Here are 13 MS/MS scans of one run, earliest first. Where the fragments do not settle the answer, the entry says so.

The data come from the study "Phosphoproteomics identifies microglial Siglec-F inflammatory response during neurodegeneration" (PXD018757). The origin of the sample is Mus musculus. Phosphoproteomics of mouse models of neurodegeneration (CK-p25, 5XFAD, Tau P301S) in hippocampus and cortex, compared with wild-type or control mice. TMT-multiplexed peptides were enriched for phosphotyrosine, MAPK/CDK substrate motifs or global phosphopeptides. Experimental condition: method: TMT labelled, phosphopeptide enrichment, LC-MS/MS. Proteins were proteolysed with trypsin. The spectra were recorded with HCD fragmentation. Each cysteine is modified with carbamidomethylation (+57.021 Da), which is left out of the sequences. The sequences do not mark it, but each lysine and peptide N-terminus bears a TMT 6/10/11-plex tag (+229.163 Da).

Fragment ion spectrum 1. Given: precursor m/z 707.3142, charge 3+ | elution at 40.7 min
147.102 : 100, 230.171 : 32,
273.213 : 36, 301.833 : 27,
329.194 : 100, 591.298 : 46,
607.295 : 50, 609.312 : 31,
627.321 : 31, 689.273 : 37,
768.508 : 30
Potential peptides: {"M[Oxidation]ETVSNASSSSNPSS[Phospho]PGR": 0.35, "M[Oxidation]ETVSNASSSSNPS[Phospho]SPGR": 0.05}
These differ only in where the modification sits.
Fragment assignments (top candidate):
| m/z | ion |
|---|---|
| 329.194 | y3 |
| 607.295 | b3 |
| 230.171 | whole tag |

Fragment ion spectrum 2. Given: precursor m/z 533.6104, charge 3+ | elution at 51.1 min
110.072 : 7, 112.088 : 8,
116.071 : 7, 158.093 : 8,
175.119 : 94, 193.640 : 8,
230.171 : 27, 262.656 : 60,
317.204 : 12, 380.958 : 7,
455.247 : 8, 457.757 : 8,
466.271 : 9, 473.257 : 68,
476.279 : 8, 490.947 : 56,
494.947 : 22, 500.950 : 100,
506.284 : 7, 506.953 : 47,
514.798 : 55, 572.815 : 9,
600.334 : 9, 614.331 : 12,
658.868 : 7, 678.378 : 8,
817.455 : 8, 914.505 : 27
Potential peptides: {"SSS[Phospho]PPRTTTTVR": 0.80, "SS[Phospho]SPPRTTTTVR": 0.15}
These differ only in where the modification sits.
Fragment assignments (top candidate):
| m/z | ion |
|---|---|
| 175.119 | y1 |
| 476.279 | y4 |
| 678.378 | y6 |
| 466.271 | y8²⁺ |
| 514.798 | y9²⁺ |
| 317.204 | b1 |
| 158.093 | y1-NH3 |
| 817.455 | y7-NH3 |
| 914.505 | y8-NH3 |
| 457.757 | y8-NH3²⁺ |
| 506.284 | y9-NH3²⁺ |
| 473.257 | b3-H3PO4 |
| 614.331 | b10-H3PO4²⁺ |
| 500.950 | parent-H3PO4³⁺ |
| 112.088 | R-NH3 immonium |
| 230.171 | whole tag |

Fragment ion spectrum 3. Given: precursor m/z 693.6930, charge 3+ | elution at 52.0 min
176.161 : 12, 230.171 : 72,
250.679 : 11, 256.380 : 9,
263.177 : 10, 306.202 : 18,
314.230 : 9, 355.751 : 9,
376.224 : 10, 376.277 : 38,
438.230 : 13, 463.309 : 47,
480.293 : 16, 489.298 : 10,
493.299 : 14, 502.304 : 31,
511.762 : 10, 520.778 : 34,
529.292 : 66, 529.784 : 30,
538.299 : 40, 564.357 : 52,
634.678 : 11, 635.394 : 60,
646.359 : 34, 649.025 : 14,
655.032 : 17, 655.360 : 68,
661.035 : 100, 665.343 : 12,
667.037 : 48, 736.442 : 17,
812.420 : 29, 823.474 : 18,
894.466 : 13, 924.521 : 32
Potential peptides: {"RRS[Phospho]PSFDTSTATSK": 0.95}
Mods: phosphorylation on S3
Molecular formula: C79[13C]8H146N23[15N]2O31P
Precursor mass error: +0.4 ppm
Explained intensity: 53%
Order not fixed by the main ion series: R1-D7
Fragment assignments:
| m/z | ion |
|---|---|
| 376.277 | y1 |
| 463.309 | y2 |
| 564.357 | y3 |
| 635.394 | y4 |
| 736.442 | y5 |
| 823.474 | y6 |
| 924.521 | y7 |
| 263.177 | b2-NH3²⁺ |
| 306.202 | b3-H3PO4²⁺ |
| 438.230 | b5-H2O²⁺ |
| 511.762 | b6-H2O²⁺ |
| 529.292 | b7-H3PO4²⁺ |
| 661.035 | parent-H3PO4³⁺ |
| 230.171 | whole tag |

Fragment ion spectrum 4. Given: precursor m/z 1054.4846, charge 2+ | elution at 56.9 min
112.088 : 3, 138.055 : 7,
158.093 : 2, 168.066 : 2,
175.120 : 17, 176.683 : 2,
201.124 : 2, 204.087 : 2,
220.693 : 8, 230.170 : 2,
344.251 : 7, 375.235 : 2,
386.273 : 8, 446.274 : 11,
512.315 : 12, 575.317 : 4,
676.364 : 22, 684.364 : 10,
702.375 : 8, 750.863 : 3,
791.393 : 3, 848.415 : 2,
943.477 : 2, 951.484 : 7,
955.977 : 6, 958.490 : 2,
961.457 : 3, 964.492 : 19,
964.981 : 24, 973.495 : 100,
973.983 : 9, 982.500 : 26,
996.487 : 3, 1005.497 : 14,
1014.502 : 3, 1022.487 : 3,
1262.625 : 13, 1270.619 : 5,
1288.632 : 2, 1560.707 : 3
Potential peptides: {"RGSGDTS[Phospho]ISM[Oxidation]DTEASIR": 0.40, "RGSGDT[Phospho]SISM[Oxidation]DTEASIR": 0.25, "RGSGDTSIS[Phospho]M[Oxidation]DTEASIR": 0.20, "RGS[Phospho]GDTSISM[Oxidation]DTEASIR": 0.15}
These differ only in where the modification sits.
Fragment assignments (top candidate):
| m/z | ion |
|---|---|
| 175.120 | y1 |
| 375.235 | y3 |
| 446.274 | y4 |
| 575.317 | y5 |
| 676.364 | y6 |
| 791.393 | y7 |
| 386.273 | b1 |
| 702.375 | b5 |
| 158.093 | y1-NH3 |
| 961.457 | y9-CH4SO |
| 512.315 | b3-H2O |
| 684.364 | b5-H2O |
| 1005.497 | parent-H3PO4²⁺ |
| 1022.487 | parent-CH4SO²⁺ |
| 112.088 | R-NH3 immonium |
| 230.170 | whole tag |

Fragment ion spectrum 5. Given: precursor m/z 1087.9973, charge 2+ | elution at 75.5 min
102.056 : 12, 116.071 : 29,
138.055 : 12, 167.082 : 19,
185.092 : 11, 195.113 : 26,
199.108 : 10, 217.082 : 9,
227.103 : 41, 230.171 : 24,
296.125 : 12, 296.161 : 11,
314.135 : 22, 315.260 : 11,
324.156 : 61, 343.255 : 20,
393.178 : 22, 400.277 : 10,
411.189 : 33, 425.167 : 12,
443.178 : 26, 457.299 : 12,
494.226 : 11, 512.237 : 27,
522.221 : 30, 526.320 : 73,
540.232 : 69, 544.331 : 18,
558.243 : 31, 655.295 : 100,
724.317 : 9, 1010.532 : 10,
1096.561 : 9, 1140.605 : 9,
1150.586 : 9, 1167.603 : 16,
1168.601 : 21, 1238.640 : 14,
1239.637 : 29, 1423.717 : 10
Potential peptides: {"LGGSPTNGNSAAPS[Phospho]PPESEP": 0.45, "LGGSPTNGNS[Phospho]AAPSPPESEP": 0.25, "LGGSPT[Phospho]NGNSAAPSPPESEP": 0.15}
These differ only in where the modification sits.
Fragment assignments (top candidate):
| m/z | ion |
|---|---|
| 116.071 | y1 |
| 558.243 | y5 |
| 655.295 | y6 |
| 343.255 | b1 |
| 400.277 | b2 |
| 457.299 | b3 |
| 544.331 | b4 |
| 227.103 | y2-H2O |
| 314.135 | y3-H2O |
| 443.178 | y4-H2O |
| 540.232 | y5-H2O |
| 724.317 | y7-H3PO4 |
| 526.320 | b4-H2O |
| 1096.561 | b10-H2O |
| 1167.603 | b11-H2O |
| 1238.640 | b12-H2O |
| 315.260 | a1 |
| 167.082 | internal SP-H2O |
| 185.092 | internal SP |
| 195.113 | internal PP |
| 199.108 | internal PT |
| 217.082 | internal ES |
| 324.156 | internal PPE |
| 411.189 | internal PPES |
| 102.056 | E immonium |
| 230.171 | whole tag |
| 1168.601 | b11-H2O+i |

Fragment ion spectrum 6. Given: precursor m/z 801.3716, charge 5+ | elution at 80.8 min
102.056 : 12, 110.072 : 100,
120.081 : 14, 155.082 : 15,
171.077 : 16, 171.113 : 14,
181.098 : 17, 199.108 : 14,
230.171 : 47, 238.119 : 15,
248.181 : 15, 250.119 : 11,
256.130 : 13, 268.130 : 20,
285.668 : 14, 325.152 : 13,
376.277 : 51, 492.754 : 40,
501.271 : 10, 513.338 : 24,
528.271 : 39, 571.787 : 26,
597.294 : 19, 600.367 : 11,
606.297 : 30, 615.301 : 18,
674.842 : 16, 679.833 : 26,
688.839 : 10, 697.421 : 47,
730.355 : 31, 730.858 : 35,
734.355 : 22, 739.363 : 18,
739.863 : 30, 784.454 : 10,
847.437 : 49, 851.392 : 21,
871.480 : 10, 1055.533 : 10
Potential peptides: {"GEGSSSLHASSFTPGTSPTSVSSLDEDS[Phospho]DSSPSHK": 0.30, "GEGSSSLHASSFTPGTSPTSVSS[Phospho]LDEDSDSSPSHK": 0.15, "GEGSSSLHASSFTPGTSPTSVS[Phospho]SLDEDSDSSPSHK": 0.15, "GEGSSSLHASSFTPGTS[Phospho]PTSVSSLDEDSDSSPSHK": 0.10}
These differ only in where the modification sits.
Fragment assignments (top candidate):
| m/z | ion |
|---|---|
| 376.277 | y1 |
| 513.338 | y2 |
| 600.367 | y3 |
| 697.421 | y4 |
| 784.454 | y5 |
| 871.480 | y6 |
| 734.355 | b6 |
| 847.437 | b7 |
| 492.754 | b8²⁺ |
| 1055.533 | b9 |
| 528.271 | b9²⁺ |
| 571.787 | b10²⁺ |
| 615.301 | b11²⁺ |
| 688.839 | b12²⁺ |
| 739.363 | b13²⁺ |
| 851.392 | y14-H3PO4²⁺ |
| 606.297 | b11-H2O²⁺ |
| 679.833 | b12-H2O²⁺ |
| 730.355 | b13-H2O²⁺ |
| 155.082 | internal PG |
| 171.113 | internal TP-CO |
| 181.098 | internal TP-H2O |
| 199.108 | internal TP |
| 238.119 | internal TPG-H2O |
| 256.130 | internal TPG |
| 102.056 | E immonium |
| 110.072 | H immonium |
| 120.081 | F immonium |
| 230.171 | whole tag |
| 730.858 | b13-H2O²⁺+i |
| 739.863 | b13²⁺+i |

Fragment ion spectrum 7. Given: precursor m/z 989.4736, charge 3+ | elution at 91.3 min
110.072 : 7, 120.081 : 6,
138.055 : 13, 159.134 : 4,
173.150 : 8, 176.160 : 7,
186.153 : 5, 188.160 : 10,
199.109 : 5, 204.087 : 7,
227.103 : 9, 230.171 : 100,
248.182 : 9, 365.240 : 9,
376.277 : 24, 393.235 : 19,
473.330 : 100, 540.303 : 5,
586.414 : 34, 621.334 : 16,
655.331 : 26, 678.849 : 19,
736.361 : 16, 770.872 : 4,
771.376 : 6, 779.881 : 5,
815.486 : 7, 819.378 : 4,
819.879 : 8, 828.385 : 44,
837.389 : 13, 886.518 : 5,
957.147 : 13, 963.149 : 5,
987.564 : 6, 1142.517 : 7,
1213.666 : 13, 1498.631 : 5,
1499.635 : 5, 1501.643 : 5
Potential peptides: {"YFDNKDDDS[Phospho]DPETANDLPK": 0.99}
Mods: phosphorylation on S9
Molecular formula: C117[13C]12H196N26[15N]3O48P
Precursor mass error: +5.1 ppm
Explained intensity: 77%
Order not fixed by the main ion series: N4-D6, S9-D10, P11-E12, N15-D16
Fragment assignments:
| m/z | ion |
|---|---|
| 376.277 | y1 |
| 473.330 | y2 |
| 586.414 | y3 |
| 815.486 | y5 |
| 886.518 | y6 |
| 987.564 | y7 |
| 1213.666 | y9 |
| 393.235 | b1 |
| 540.303 | b2 |
| 655.331 | b3 |
| 621.334 | b6²⁺ |
| 678.849 | b7²⁺ |
| 736.361 | b8²⁺ |
| 770.872 | b9-H3PO4²⁺ |
| 828.385 | b10-H3PO4²⁺ |
| 365.240 | a1 |
| 199.109 | internal PE-CO |
| 227.103 | internal PE |
| 120.081 | F immonium |
| 230.171 | whole tag |
| 771.376 | b9-H3PO4²⁺+i |

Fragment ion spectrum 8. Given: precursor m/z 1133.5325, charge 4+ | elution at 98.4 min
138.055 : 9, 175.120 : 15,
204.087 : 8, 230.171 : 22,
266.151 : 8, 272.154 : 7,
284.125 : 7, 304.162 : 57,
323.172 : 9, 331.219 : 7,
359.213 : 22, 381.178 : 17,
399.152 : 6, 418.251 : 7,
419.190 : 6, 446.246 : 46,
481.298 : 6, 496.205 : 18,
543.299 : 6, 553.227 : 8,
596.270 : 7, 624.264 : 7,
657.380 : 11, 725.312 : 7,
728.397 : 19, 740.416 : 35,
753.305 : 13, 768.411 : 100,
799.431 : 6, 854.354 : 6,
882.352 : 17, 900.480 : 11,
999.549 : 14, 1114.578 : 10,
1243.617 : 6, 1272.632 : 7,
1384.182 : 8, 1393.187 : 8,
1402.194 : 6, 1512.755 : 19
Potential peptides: {"ESPPQPPADDGAEEPGSETSDAKST[Phospho]PTAEDVTAPLVDER": 0.40, "ESPPQPPADDGAEEPGSETSDAKS[Phospho]TPTAEDVTAPLVDER": 0.15, "ESPPQPPADDGAEEPGSETS[Phospho]DAKSTPTAEDVTAPLVDER": 0.15, "ESPPQPPADDGAEEPGS[Phospho]ETSDAKSTPTAEDVTAPLVDER": 0.15}
These differ only in where the modification sits.
Fragment assignments (top candidate):
| m/z | ion |
|---|---|
| 175.120 | y1 |
| 304.162 | y2 |
| 419.190 | y3 |
| 728.397 | y6 |
| 799.431 | y7 |
| 900.480 | y8 |
| 999.549 | y9 |
| 1114.578 | y10 |
| 1243.617 | y11 |
| 1512.755 | y14 |
| 359.213 | b1 |
| 446.246 | b2 |
| 543.299 | b3 |
| 768.411 | b5 |
| 331.219 | a1 |
| 418.251 | a2 |
| 740.416 | a5 |
| 266.151 | internal PPA |
| 284.125 | internal PAD |
| 323.172 | internal PPQ |
| 381.178 | internal PPAD |
| 399.152 | internal PADD |
| 496.205 | internal PPADD |
| 553.227 | internal PPADDG |
| 230.171 | whole tag |

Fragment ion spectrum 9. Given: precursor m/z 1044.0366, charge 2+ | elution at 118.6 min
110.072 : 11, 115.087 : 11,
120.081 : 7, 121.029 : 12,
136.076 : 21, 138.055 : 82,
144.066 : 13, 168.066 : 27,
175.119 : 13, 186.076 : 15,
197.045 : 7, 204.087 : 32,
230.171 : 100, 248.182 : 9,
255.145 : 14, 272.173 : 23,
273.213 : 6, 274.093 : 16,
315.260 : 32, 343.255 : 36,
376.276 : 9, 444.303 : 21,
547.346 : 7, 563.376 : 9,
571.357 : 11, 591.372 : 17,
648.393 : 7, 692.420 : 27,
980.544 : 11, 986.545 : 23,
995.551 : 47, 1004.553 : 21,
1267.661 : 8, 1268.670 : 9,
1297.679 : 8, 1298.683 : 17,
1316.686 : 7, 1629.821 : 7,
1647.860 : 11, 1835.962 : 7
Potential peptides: {"ITFTPSS[Phospho]GISSEVTVPR": 0.30, "ITFTPS[Phospho]SGISSEVTVPR": 0.25, "ITFTPSSGIS[Phospho]SEVTVPR": 0.20, "ITFTPSSGISS[Phospho]EVTVPR": 0.15}
These differ only in where the modification sits.
Fragment assignments (top candidate):
| m/z | ion |
|---|---|
| 175.119 | y1 |
| 272.173 | y2 |
| 571.357 | y5 |
| 343.255 | b1 |
| 444.303 | b2 |
| 591.372 | b3 |
| 692.420 | b4 |
| 255.145 | y2-NH3 |
| 1297.679 | y13-H3PO4 |
| 315.260 | a1 |
| 563.376 | a3 |
| 120.081 | F immonium |
| 230.171 | whole tag |

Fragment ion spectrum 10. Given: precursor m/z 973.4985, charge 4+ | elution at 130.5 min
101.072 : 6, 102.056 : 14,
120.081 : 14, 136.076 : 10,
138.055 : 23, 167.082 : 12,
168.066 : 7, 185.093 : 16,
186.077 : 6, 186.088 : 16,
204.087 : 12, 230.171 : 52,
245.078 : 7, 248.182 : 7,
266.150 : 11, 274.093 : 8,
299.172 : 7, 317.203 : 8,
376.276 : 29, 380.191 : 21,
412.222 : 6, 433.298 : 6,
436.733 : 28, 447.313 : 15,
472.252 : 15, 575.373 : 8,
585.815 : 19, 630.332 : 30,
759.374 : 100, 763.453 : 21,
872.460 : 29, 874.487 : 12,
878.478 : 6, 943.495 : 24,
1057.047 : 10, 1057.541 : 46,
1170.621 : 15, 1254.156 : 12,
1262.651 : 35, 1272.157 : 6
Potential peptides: {"SPTDEIANLVPSVQYSDKAS[Phospho]LGSDDSTQAK": 0.55, "SPTDEIANLVPSVQYSDKASLGS[Phospho]DDSTQAK": 0.35, "SPTDEIANLVPSVQYS[Phospho]DKASLGSDDSTQAK": 0.05}
These differ only in where the modification sits.
Fragment assignments (top candidate):
| m/z | ion |
|---|---|
| 376.276 | y1 |
| 447.313 | y2 |
| 575.373 | y3 |
| 763.453 | y5 |
| 878.478 | y6 |
| 317.203 | b1 |
| 630.332 | b4 |
| 759.374 | b5 |
| 872.460 | b6 |
| 943.495 | b7 |
| 1057.541 | b8 |
| 1170.621 | b9 |
| 874.487 | y13-H3PO4²⁺ |
| 1057.047 | y16-H3PO4²⁺ |
| 1262.651 | y20-H3PO4²⁺ |
| 167.082 | internal PS-H2O |
| 185.093 | internal PS |
| 186.088 | internal AN |
| 245.078 | internal DE |
| 299.172 | internal IAN |
| 412.222 | internal PSVQ |
| 101.072 | Q immonium |
| 102.056 | E immonium |
| 136.076 | Y immonium |
| 230.171 | whole tag |

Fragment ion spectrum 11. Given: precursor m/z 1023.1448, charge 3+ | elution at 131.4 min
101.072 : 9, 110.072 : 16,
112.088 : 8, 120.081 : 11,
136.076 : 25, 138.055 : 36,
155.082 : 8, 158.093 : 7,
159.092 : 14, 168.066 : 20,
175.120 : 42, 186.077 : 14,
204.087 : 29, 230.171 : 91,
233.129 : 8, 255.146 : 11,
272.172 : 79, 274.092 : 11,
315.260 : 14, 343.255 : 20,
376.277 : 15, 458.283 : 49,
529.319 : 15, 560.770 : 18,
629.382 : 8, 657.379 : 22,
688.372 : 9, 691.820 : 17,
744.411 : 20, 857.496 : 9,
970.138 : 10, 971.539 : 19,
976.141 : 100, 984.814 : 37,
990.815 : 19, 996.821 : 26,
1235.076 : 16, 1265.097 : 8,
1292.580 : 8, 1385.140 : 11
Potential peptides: {"LDAQSLNLSQEDFDRYMSGQTS[Phospho]PR": 0.50, "LDAQSLNLSQEDFDRYMS[Phospho]GQTSPR": 0.15, "LDAQSLNLS[Phospho]QEDFDRYMSGQTSPR": 0.10, "LDAQSLNLSQEDFDRY[Phospho]MSGQTSPR": 0.05}
These differ only in where the modification sits.
Fragment assignments (top candidate):
| m/z | ion |
|---|---|
| 175.120 | y1 |
| 272.172 | y2 |
| 343.255 | b1 |
| 458.283 | b2 |
| 529.319 | b3 |
| 657.379 | b4 |
| 744.411 | b5 |
| 857.496 | b6 |
| 971.539 | b7 |
| 158.093 | y1-NH3 |
| 255.146 | y2-NH3 |
| 315.260 | a1 |
| 629.382 | a4 |
| 101.072 | Q immonium |
| 112.088 | R-NH3 immonium |
| 120.081 | F immonium |
| 136.076 | Y immonium |
| 230.171 | whole tag |

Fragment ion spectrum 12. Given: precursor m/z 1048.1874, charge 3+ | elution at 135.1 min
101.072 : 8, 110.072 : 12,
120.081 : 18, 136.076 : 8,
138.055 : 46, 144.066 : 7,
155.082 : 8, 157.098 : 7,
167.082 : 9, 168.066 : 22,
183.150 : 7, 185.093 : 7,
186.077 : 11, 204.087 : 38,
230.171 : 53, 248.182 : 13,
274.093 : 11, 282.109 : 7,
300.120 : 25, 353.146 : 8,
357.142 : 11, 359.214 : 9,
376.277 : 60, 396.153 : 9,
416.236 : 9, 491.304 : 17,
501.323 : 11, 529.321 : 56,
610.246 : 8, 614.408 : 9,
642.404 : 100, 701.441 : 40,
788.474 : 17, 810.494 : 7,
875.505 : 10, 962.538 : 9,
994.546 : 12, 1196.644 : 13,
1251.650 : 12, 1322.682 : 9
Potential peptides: {"EGLLPAS[Phospho]DQEAGGPSDIFSSSSPLDK": 0.98}
Mods: phosphorylation on S7
Molecular formula: C127[13C]8H215N30[15N]2O51P
Precursor mass error: +7.7 ppm
Explained intensity: 73%
Order not fixed by the main ion series: P5-A6, S7-I17, F18-S19, P23-L24
Fragment assignments:
| m/z | ion |
|---|---|
| 376.277 | y1 |
| 491.304 | y2 |
| 701.441 | y4 |
| 788.474 | y5 |
| 875.505 | y6 |
| 962.538 | y7 |
| 1196.644 | y9 |
| 359.214 | b1 |
| 416.236 | b2 |
| 529.321 | b3 |
| 642.404 | b4 |
| 810.494 | b6 |
| 994.546 | b8-H3PO4 |
| 1251.650 | b10-H3PO4 |
| 1322.682 | b11-H3PO4 |
| 501.323 | a3 |
| 614.408 | a4 |
| 155.082 | internal GP |
| 157.098 | internal PS-CO |
| 167.082 | internal PS-H2O |
| 185.093 | internal PS |
| 282.109 | internal PSD-H2O |
| 300.120 | internal PSD |
| 357.142 | internal GPSD |
| 101.072 | Q immonium |
| 120.081 | F immonium |
| 230.171 | whole tag |

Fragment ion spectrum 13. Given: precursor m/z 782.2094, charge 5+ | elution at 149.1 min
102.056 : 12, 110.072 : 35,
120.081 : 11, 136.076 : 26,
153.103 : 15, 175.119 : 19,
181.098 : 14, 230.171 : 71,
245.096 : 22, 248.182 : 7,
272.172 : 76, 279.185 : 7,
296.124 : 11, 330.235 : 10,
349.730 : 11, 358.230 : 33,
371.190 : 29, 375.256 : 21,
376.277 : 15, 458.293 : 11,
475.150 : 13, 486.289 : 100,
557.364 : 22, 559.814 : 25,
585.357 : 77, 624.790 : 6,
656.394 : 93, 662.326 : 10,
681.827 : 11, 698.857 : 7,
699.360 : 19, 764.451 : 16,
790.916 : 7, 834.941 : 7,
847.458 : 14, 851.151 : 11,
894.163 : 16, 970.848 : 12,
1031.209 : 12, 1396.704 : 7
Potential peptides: {"QQVAPM[Oxidation]DDETGKELVLALYDYQEKS[Phospho]PR": 0.90}
Mods: oxidation on M6 and phosphorylation on S25
Molecular formula: C160[13C]12H276N38[15N]3O57PS
Precursor mass error: +9.6 ppm
Explained intensity: 70%
Order not fixed by the main ion series: P5-S25
Fragment assignments:
| m/z | ion |
|---|---|
| 175.119 | y1 |
| 272.172 | y2 |
| 358.230 | b1 |
| 486.289 | b2 |
| 585.357 | b3 |
| 656.394 | b4 |
| 349.730 | y4-H3PO4²⁺ |
| 559.814 | y7-H3PO4²⁺ |
| 1396.704 | y9-H3PO4 |
| 698.857 | y9-H3PO4²⁺ |
| 790.916 | y11-H3PO4²⁺ |
| 847.458 | y12-H3PO4²⁺ |
| 330.235 | a1 |
| 458.293 | a2 |
| 557.364 | a3 |
| 245.096 | internal PM[Oxidation] |
| 475.150 | internal PM[Oxidation]DD |
| 102.056 | E immonium |
| 136.076 | Y immonium |
| 230.171 | whole tag |